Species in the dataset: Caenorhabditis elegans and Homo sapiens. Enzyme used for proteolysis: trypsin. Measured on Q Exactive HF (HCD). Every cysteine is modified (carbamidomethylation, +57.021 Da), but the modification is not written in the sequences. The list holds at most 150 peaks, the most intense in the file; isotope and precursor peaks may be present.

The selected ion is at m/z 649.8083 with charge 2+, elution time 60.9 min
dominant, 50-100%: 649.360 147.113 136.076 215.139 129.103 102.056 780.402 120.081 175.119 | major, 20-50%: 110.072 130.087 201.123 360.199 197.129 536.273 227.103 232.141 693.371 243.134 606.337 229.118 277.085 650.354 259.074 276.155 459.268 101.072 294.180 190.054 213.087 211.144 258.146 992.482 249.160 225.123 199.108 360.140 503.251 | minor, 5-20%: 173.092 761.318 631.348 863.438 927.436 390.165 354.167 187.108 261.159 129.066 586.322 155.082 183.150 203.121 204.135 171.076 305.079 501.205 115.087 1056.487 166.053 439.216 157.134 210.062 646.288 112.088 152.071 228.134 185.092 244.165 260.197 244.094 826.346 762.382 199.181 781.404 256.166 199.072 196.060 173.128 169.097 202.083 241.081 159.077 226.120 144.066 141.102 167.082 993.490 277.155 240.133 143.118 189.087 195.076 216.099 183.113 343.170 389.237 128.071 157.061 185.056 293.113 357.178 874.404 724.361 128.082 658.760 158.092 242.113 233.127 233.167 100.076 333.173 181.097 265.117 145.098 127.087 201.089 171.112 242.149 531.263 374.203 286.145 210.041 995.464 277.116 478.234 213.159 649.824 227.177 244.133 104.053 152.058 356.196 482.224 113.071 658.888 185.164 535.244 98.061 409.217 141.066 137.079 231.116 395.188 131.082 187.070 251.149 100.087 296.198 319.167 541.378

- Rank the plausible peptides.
  EIEM[+15.9949]SSFVQGR (confidence 99%)

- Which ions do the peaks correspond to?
  101.072 = imm Q | 102.056 = a(1) | 104.053 = imm M | 112.088 = imm R-NH3 | 120.081 = imm F | 158.092 = y(1)-NH3 | 175.119 = y(1) | 215.139 = a(2) | 225.123 = b(2)-H2O | 232.141 = y(2) | 243.134 = b(2) | 343.170 = y(3)-NH3 | 354.167 = b(3)-H2O | 360.199 = y(3) | 459.268 = y(4) | 501.205 = b(4)-H2O | 606.337 = y(5) | 693.371 = y(6) | 780.402 = y(7) | 781.404 = y(7) M+1 | 863.438 = y(8)-CH4SO | 927.436 = y(8) | 992.482 = y(9)-CH4SO | 993.490 = y(9)-CH4SO M+1 | 1056.487 = y(9)